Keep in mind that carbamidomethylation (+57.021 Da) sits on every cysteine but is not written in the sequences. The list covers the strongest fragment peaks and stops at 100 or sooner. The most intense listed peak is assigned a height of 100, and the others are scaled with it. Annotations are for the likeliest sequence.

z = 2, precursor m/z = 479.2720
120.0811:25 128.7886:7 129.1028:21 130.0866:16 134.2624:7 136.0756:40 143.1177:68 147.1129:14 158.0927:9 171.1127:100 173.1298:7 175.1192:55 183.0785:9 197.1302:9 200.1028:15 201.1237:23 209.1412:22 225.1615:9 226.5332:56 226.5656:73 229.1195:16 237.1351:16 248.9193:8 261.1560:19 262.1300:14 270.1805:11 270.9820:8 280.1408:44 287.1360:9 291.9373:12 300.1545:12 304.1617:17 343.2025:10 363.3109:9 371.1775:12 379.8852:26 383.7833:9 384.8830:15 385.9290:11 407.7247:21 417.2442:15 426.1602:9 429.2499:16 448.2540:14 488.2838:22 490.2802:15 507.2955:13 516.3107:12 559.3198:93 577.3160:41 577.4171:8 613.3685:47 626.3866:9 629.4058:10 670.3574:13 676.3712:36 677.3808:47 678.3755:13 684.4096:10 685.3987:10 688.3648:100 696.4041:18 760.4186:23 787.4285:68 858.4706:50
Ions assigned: 175.12: y1 | 304.16: y2 | 417.24: y3 | 488.28: y4 | 559.32: y5 | 688.36: y6 | 787.43: y7 | 858.47: y8 | 171.11: b2 | 270.18: b3 | 158.09: y1-17 | 287.14: y2-17 | 670.36: y6-18 | 143.12: a2 | 300.15: int. AVE
Peptide candidates:
#1 VAVEAAIER: 0.99
PTMs: none | Molecular formula: C41H72N12O14 | Share of listed intensity explained: 40% | Neutral mass: 956.529 Da | Order not shown by the fragments: none

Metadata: Origin (species): Fomitopsis pinicola. Shotgun proteomics compared the brown-rot fungus Fomitopsis pinicola grown in solid-state culture on pine wood under normoxia (air) and anoxia (nitrogen). The aim was to characterise the molecular changes, including wood-degrading enzymes, induced by each atmosphere. Peptides were produced with trypsin as the protease. MS/MS acquired on Orbitrap Exploris 480.